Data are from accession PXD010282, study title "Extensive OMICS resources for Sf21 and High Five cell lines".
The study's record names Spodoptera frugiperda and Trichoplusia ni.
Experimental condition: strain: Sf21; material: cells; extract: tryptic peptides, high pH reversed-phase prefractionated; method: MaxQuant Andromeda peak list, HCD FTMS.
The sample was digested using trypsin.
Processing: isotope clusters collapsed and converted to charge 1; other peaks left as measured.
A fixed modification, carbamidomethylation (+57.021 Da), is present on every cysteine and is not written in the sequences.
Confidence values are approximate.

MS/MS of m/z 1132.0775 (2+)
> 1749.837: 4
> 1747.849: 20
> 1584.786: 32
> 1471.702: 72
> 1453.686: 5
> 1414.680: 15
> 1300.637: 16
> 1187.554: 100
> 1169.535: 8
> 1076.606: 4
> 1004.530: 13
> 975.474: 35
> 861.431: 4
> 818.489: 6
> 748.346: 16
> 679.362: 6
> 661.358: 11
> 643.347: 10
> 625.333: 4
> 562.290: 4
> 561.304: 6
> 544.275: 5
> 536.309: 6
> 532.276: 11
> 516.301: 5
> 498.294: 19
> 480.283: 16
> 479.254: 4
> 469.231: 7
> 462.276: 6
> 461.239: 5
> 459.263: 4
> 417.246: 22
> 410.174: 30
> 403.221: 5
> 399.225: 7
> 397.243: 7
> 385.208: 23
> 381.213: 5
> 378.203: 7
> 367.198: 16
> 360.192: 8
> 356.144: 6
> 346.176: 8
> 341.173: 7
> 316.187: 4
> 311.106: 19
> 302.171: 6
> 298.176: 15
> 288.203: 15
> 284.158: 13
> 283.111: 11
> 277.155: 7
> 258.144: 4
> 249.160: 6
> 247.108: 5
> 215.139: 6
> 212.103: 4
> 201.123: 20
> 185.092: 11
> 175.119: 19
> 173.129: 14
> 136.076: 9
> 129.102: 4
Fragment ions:
136.076: Y immonium
173.129: a2
175.119: y1
201.123: b2
215.139: internal TL
249.160: internal LY-CO
277.155: internal LY
284.158: b3-H2O
288.203: y2
298.176: internal TTL-H2O
302.171: b3
316.187: internal TTL
360.192: internal TLY-H2O
378.203: internal TLY
385.208: b4-H2O
403.221: b4
417.246: y3
479.254: internal TTLY
498.294: b5-H2O
516.301: b5
532.276: y4
661.358: b6-H2O
679.362: b6
748.346: y6
861.431: y7
975.474: y8
1076.606: b10
1169.535: y10-H2O
1187.554: y10
1300.637: y11
1414.680: y12
1453.686: y13-H2O
1471.702: y13
1584.786: y14
1747.849: y15
Putative peptide: TVTTLYIGNLPDNISEDELR (prob. 0.99)
Mods: none | Elemental formula: C98H159N25O36 | Monoisotopic mass: 2262.1380 Da | Mass error: +1.1 ppm | Explained intensity: 71% | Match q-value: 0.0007 | Neutral mass: 2262.140 Da | Stretches of unproven order: T1-V2, P11-D12, S15-E16